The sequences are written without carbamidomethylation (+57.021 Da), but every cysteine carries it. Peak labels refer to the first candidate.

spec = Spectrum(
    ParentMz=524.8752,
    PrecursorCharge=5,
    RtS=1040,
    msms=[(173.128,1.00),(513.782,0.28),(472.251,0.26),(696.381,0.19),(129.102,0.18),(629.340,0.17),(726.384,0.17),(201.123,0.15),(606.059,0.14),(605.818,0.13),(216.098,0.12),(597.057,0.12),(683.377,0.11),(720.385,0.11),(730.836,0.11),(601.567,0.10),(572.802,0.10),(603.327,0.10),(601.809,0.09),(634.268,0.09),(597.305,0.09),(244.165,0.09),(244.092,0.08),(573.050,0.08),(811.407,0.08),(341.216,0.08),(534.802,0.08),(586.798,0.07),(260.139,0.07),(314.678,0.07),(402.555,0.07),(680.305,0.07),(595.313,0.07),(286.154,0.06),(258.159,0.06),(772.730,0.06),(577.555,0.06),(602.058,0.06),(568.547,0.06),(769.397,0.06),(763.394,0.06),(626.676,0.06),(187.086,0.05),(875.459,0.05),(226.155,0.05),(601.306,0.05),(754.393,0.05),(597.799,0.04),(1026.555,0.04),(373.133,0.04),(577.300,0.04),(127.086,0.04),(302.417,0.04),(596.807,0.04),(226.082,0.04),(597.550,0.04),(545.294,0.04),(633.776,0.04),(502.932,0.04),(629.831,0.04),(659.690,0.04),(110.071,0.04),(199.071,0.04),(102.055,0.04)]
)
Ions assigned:
173.128,a2
696.381,y11 2+
129.102,y1-H2O
726.384,y18 3+
201.123,b2
683.377,y17 3+
603.327,y9 2+
244.165,y2
811.407,y13 2+
534.802,y8 2+
402.555,y9 3+
769.397,y19 3+
626.676,y15 3+
875.459,y14 2+
226.155,y2-H2O
373.133,int NEE
502.932,y12 3+
659.690,y16 3+
110.071,Imm-H
102.055,Imm-E
First choice: SLNEEAVKKDN[+0.9840]SVHWERPQKPK
Certainty: 98%
Alternative assignments: none in contention
Modifications: deamidation on N11 | Calculated monoisotopic mass: 2619.3405 Da | Error: -0.3 ppm | Bonds covered: 13 of 21 | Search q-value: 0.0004 | Protein: Alpha-2-macroglobulin (A2M, P01023) | Protein positions: 1169-1190 | Measured neutral mass: 2619.340 Da | Stretches of unproven order: S1-L2, S12-V13, W15-K20, P21-K22

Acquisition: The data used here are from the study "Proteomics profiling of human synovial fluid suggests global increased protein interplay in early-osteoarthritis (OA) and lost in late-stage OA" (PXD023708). In terms of species, the sample is from Homo sapiens. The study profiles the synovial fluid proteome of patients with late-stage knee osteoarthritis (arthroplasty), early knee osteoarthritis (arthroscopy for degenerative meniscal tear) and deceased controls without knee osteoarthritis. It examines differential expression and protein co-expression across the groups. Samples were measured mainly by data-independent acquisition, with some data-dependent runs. Conditions of this sample: material: synovial fluid; clinical group: knee osteoarthritis. Cleavage enzyme: trypsin. Instrument = Q Exactive HF-X; fragmentation = HCD.